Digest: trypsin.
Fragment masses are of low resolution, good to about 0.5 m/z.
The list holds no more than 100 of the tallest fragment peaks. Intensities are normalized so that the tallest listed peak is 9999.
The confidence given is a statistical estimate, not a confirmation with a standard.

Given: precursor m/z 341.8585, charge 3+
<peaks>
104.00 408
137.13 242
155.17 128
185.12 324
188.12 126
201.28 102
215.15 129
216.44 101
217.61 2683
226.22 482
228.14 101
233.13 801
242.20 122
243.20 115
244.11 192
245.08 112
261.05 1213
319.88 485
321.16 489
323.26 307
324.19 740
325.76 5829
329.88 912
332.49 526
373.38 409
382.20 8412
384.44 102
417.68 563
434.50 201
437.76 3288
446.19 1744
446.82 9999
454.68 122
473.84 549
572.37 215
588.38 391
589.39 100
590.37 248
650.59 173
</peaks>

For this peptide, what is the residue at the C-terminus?
R, arginine.

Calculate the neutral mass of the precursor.
Computed: 1022.554 Da. Method: (m/z − 1.00728) × 3.

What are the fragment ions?
185.12 is y1; 321.16 is y2; 434.50 is y3; 325.76 is y5++; 382.20 is y6++; 446.82 is y7++; 261.05 is b2; 590.37 is b5; 373.38 is y6-H2O++; 437.76 is y7-H2O++; 233.13 is a2; 217.61 is y5+++ or y3++

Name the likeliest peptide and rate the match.
MELSEIK[Label:13C(6)15N(2)]R[Label:13C(6)15N(4)] (very strong)